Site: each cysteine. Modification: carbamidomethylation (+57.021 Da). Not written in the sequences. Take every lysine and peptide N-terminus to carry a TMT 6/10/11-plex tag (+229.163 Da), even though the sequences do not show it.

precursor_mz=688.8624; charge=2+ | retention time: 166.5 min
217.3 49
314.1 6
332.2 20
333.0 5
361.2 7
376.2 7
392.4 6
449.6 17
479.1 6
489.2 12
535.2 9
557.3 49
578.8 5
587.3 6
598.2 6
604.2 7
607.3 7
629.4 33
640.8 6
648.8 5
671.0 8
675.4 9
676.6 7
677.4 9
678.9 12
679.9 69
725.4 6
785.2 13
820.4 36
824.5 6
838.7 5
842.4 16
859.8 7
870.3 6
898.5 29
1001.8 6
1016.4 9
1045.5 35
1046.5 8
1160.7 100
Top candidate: MPVPMIFDPT, 99%
PTMs: only the fixed ones
Molecular formula: C61[13C]4H102N11[15N]O16S2
Mass error: +1.4 ppm
Bonds covered: 6 of 9
From protein: Ubiquitin-activating enzyme E1 1 (PAPYR_214, A0ABQ8UWM5)
Location: 773-782
Specificity: one end was not made by the enzyme
Order not shown by the fragments: P2-V3, P4-M5, P9-T10
Peak assignments:
217.3 49 y2
314.1 6 y3-H2O
332.2 20 y3
333.0 5 ?
361.2 7 b1
376.2 7 ?
392.4 6 ?
449.6 17 ?
479.1 6 y4
489.2 12 ?
535.2 9 ?
557.3 49 b3
578.8 5 ?
587.3 6 ?
598.2 6 ?
604.2 7 ?
607.3 7 ?
629.4 33 ?
640.8 6 ?
648.8 5 ?
671.0 8 ?
675.4 9 ?
676.6 7 ?
677.4 9 ?
678.9 12 ?
679.9 69 prec-H2O^2
725.4 6 ?
785.2 13 b5
820.4 36 y7
824.5 6 ?
838.7 5 ?
842.4 16 ?
859.8 7 ?
870.3 6 ?
898.5 29 b6
1001.8 6 ?
1016.4 9 y9
1045.5 35 b7
1046.5 8 b7+i
1160.7 100 b8

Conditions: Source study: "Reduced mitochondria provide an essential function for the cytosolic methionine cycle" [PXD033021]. Taxon: Paratrimastix pyriformis. Sample details: material: cells; tmt channels: differential centrifugation subcellular fractions (LOPIT). The digesting enzyme was trypsin. Fragmentation by CID; spectra measured on Orbitrap Fusion. Expect fragment mass errors of up to 0.5 m/z.